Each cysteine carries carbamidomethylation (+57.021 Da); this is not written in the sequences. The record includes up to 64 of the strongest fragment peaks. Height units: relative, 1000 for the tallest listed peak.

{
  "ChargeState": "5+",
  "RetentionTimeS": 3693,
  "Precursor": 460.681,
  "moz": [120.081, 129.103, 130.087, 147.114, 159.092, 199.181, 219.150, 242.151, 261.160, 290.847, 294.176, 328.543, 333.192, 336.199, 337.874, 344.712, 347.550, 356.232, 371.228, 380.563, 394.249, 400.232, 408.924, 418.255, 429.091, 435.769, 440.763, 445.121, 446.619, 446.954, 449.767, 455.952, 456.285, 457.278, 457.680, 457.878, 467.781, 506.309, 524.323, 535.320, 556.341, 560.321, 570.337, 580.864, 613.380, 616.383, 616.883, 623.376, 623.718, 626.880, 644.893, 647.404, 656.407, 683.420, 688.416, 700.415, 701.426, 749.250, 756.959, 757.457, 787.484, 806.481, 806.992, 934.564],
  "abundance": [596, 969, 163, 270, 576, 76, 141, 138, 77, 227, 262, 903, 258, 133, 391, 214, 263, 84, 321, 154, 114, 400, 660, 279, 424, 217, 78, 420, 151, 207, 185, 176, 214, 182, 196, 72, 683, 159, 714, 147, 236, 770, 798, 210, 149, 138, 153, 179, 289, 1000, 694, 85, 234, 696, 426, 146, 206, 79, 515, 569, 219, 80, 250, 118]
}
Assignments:
120.081: F immonium
129.103: y1-H2O
130.087: y1-NH3
147.114: y1
159.092: W immonium
242.151: int. LGA
261.160: int. LF
333.192: y2
336.199: y6-NH3++
337.874: b9+++
344.712: y6++
356.232: int. VKGA
380.563: b11+++
394.249: y7++
400.232: b7++
418.255: b12+++
440.763: b8-H2O++
449.767: b8++
455.952: b13+++
456.285: b13+++ isotope
457.278: precursor-NH3^5
467.781: y8++
506.309: b9++
524.323: y9++
560.321: y5
570.337: b11++
580.864: y10++
616.383: y11++
616.883: y11++ isotope
623.376: b18+++
626.880: b12++
644.893: y12++
656.407: b19+++
683.420: b13++
688.416: y6
701.426: y13++
756.959: b14++
757.457: b14++ isotope
787.484: y7
806.481: b15++
934.564: y8
Proposed sequence: GARRETKVLGALLFVKGAVWK [0.99]
PTMs: none | Molecular formula: C107H179N31O25 | Share of listed intensity explained: 71% | Backbone bonds with an ion: 13 of 20 | Protein: Trafficking protein particle complex subunit 5 (TRAPPC5, Q8IUR0) | Species: Homo sapiens | Measured neutral mass: 2298.369 Da | Stretches of unproven order: G1-K7, G17-A18

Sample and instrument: Taxonomy: Homo sapiens. The digest was prepared with trypsin. Dissociation method: HCD.